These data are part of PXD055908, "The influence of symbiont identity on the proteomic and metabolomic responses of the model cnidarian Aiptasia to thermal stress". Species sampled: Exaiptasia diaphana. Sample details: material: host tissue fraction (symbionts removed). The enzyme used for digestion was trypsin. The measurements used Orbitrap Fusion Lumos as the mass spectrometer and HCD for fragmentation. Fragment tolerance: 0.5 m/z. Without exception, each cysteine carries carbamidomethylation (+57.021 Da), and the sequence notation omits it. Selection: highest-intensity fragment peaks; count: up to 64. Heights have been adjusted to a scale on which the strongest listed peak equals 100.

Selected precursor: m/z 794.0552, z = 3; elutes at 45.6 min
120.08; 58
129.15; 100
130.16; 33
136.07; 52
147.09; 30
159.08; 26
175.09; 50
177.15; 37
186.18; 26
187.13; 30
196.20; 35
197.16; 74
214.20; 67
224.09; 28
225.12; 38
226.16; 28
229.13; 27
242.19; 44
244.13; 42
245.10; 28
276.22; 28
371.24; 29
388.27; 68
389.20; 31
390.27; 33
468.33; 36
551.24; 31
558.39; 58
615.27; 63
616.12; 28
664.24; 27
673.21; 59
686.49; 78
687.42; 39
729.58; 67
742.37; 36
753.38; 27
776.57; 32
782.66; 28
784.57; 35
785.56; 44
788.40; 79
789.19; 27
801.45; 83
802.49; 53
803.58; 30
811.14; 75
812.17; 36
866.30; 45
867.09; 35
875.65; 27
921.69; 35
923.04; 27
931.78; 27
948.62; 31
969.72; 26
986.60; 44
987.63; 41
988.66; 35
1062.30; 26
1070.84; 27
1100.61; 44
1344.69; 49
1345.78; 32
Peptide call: QLENFQYIDENGKDQGINVR [0.99]
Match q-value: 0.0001
From protein: ENTH domain-containing protein (A0A913Y584)
Location: 107-126
Protein's organism: Exaiptasia diaphana
Neutral mass: 2379.144 Da
Peak labels: 175.09 -> y1, 388.27 -> y3, 558.39 -> y5, 686.49 -> y6, 801.45 -> y7, 986.60 -> y9, 1100.61 -> y10, 551.24 -> y10²⁺, 1344.69 -> y12, 673.21 -> y12²⁺, 729.58 -> y13²⁺, 811.14 -> y14²⁺, 948.62 -> y16²⁺, 242.19 -> b2, 371.24 -> b3, 224.09 -> b2-H2O, 225.12 -> b2-NH3, 742.37 -> b6-H2O, 214.20 -> a2, 615.27 -> y11²⁺ or b5-NH3, 931.78 -> b16-H2O²⁺ or b16-NH3²⁺, 788.40 -> parent-H2O³⁺, 120.08 -> imm F, 136.07 -> imm Y, 687.42 -> y6 M+1, 802.49 -> y7 M+1, 1345.78 -> y12 M+1